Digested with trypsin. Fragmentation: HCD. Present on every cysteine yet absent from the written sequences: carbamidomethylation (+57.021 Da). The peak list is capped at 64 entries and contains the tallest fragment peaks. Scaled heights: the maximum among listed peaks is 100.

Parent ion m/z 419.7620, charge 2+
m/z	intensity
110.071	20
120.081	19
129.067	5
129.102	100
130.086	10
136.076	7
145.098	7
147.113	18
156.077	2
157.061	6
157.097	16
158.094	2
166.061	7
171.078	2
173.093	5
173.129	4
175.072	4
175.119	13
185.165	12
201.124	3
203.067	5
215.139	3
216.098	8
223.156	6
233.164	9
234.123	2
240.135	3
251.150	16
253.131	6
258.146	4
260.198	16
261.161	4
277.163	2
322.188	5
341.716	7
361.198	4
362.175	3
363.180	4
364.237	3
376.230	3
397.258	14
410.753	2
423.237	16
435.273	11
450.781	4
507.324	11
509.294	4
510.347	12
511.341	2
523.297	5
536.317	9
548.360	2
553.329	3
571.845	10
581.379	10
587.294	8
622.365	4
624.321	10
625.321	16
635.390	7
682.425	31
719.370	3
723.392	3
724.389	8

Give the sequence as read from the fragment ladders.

The neutral mass of the precursor (m/z 419.7620, 2+) is 837.509 Da.

We read the y series from the C-terminus, starting from water plus a proton (19.018):
y1 147.113: +128.095 = K
y2 260.198: +113.085 = L/I
y3 397.258: +137.060 = H
y4 510.347: +113.089 = L/I
y5 581.379: +71.032 = A
y6 682.425: +101.046 = T
Delta (MH+ - last y): 156.09 = tentatively R, or G + V, order unknown

b series, read from the N-terminus, beginning at a proton (1.007):
b? 157.097: +156.090 = tentatively R, or G + V, order unknown
b? 258.146: +101.049 = T

Putting the steps together: {156.090}TALHLK. This is not a full sequence. L is written for L/I.

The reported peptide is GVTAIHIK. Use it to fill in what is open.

156.090 = GV (calculated 156.090)
Whole peptide: calculated 837.507 Da, measured 837.509.

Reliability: almost certain
Ion assignments: immonium H (110.071), a2 (129.102), y1-NH3 (130.086), TA-CO internal (145.098), y1 (147.113), b2 (157.097), TA internal (173.093), VT-CO internal (173.129), VT internal (201.124), IH-CO internal (223.156), b3-H2O (240.135), IH internal (251.150), b3 (258.146), y2 (260.198), AIH internal (322.188), y6++ (341.716), IHI internal (364.237), y3 (397.258), p-H2O++ (410.753), TAIH internal (423.237), AIHI internal (435.273), y4 (510.347), y5 (581.379), y6 (682.425)